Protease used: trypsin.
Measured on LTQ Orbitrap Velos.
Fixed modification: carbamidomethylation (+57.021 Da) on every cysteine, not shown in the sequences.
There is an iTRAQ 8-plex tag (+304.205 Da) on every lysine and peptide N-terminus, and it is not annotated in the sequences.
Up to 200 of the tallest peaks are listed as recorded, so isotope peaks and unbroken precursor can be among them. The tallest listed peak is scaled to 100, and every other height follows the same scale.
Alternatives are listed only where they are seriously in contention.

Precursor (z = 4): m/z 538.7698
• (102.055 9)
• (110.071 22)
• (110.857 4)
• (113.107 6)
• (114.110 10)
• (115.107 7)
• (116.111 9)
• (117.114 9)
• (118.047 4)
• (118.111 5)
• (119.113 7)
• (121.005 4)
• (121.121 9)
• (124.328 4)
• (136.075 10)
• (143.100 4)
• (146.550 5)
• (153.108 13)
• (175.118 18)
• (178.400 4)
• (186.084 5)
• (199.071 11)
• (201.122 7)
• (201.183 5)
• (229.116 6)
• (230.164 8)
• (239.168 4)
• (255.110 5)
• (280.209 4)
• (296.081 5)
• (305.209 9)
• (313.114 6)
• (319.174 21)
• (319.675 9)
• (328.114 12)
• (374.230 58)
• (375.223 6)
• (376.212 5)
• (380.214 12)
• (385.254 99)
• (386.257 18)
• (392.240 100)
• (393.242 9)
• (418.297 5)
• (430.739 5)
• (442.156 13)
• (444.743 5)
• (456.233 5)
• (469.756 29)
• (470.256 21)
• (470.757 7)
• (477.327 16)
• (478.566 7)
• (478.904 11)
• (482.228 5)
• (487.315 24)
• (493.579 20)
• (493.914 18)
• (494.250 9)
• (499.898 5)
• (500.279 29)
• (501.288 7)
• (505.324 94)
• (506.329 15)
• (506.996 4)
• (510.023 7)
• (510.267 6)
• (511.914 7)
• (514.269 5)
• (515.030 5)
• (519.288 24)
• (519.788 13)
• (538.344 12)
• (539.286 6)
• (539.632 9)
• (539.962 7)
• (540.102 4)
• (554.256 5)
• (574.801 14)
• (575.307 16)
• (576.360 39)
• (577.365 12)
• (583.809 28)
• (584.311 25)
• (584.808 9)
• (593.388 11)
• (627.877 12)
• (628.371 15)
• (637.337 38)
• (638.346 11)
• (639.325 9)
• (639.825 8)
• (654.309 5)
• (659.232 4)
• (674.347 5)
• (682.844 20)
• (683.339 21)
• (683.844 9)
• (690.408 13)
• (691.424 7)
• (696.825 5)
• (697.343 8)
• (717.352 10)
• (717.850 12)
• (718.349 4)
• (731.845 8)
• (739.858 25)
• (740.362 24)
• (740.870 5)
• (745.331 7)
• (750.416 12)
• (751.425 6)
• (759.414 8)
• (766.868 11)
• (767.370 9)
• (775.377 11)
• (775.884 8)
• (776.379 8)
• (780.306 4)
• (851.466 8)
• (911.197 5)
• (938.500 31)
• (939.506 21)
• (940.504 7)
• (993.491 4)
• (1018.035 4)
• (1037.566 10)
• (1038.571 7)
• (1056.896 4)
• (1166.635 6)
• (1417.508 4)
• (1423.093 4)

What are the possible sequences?
- SIANS[+79.9663]EEVSTLHDPIR 99%

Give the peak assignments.
102.055,imm(E)
110.071,imm(H)
113.107,reporter
114.110,reporter
115.107,reporter
116.111,reporter
117.114,reporter
118.111,reporter
119.113,reporter
121.121,reporter
175.118,y(1)
201.122,internal-EV-CO
229.116,internal-EV
305.209,whole tag
319.174,y(5)++
319.675,y(5)++ isotope
385.254,y(3)
386.257,y(3) isotope
392.240,b(1)
393.242,b(1) isotope
469.756,y(8)++
470.256,y(8)++ isotope
470.757,y(8)++ 2nd isotope
477.327,a(2)
487.315,b(2)-H2O
500.279,y(4)
505.324,b(2)
506.329,b(2) isotope
514.269,precursor-H3PO4++++
519.288,y(9)++
519.788,y(9)++ isotope
574.801,y(10)-H2O++
575.307,y(10)-NH3++
576.360,b(3)
577.365,b(3) isotope
583.809,y(10)++
584.311,y(10)++ isotope
584.808,y(10)++ 2nd isotope
637.337,y(5)
638.346,y(5) isotope
639.325,y(11)-H2O++
639.825,y(11)-H2O++ isotope
682.844,y(12)-H3PO4++
690.408,b(4)
739.858,y(13)-H3PO4++
740.362,y(13)-H3PO4++ isotope
740.870,y(13)-H3PO4++ 2nd isotope
750.416,y(6)
751.425,y(6) isotope
759.414,b(5)-H3PO4
775.377,y(14)-H3PO4++
775.884,y(14)-H3PO4++ isotope
776.379,y(14)-H3PO4++ 2nd isotope
851.466,y(7)
938.500,y(8)
939.506,y(8) isotope
940.504,y(8) 2nd isotope
1037.566,y(9)
1038.571,y(9) isotope
1166.635,y(10)

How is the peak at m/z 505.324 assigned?
The annotation at m/z 505.324 is b(2), which stands for the first 2 residues (SI), charge 1+.